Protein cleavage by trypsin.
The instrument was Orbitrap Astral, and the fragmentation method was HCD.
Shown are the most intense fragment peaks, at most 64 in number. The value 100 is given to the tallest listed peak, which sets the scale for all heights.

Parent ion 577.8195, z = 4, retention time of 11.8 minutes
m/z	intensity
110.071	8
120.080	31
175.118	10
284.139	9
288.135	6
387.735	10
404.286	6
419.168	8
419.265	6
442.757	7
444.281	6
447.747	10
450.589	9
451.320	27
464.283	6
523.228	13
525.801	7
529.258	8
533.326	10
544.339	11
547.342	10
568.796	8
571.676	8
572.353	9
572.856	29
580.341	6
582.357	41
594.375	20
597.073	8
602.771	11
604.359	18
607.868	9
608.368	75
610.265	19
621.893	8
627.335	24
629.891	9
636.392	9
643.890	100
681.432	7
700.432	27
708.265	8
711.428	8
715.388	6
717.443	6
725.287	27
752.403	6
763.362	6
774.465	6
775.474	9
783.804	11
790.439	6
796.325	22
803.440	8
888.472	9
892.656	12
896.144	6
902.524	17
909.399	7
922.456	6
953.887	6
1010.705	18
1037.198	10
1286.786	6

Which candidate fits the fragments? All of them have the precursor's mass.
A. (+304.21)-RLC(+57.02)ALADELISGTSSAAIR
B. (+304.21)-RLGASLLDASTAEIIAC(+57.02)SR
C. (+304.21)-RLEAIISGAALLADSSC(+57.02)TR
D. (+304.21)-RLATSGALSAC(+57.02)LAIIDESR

C. For the b and y ions, the match counts are 2 for A, 1 for B, 14 for C and 2 for D.

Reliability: 0.99
Peaks accounted for: {"y1": 175.118, "y3-NH3": 419.168, "b5++": 444.281, "y4": 523.228, "b7++": 544.339, "b8++": 572.856, "b9++": 608.368, "y5": 610.265, "b10++": 643.890, "b11++": 700.432, "y6-NH3": 708.265, "y6": 725.287, "b4": 774.465, "y7": 796.325, "y8": 909.399, "b10": 1286.786}
Likely also present: (+304.21)-VEALGQFVMK(+304.21) [z=3] - y1 451.320, b2 533.326, y2 582.357, b3 604.359, y3 681.432, b4 717.443, b6 902.524